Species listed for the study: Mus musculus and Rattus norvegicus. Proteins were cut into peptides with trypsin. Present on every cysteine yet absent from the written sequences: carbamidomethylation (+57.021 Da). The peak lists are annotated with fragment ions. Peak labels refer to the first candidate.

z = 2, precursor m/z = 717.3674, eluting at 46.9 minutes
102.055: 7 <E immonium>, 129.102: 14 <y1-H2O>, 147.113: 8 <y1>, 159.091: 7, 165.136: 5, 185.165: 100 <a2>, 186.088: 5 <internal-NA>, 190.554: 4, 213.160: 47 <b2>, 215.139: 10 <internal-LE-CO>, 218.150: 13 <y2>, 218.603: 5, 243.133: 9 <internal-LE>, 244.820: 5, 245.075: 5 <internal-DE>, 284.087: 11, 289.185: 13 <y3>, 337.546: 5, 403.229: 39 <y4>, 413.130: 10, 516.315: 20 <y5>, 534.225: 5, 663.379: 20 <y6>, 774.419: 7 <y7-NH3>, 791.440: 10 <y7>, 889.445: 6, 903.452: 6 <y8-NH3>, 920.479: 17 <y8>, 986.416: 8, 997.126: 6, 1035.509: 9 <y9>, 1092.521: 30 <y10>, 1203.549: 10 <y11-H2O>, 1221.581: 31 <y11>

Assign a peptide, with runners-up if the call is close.
* VLEGDEQFINAAK | 99%

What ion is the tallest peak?
Assignment for m/z 185.165: a2, i.e. the first 2 residues (VL), charge 1+, minus CO.

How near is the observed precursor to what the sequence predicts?
Error in ppm: +0.3 (calculated m/z 717.3672).

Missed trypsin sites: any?
None present.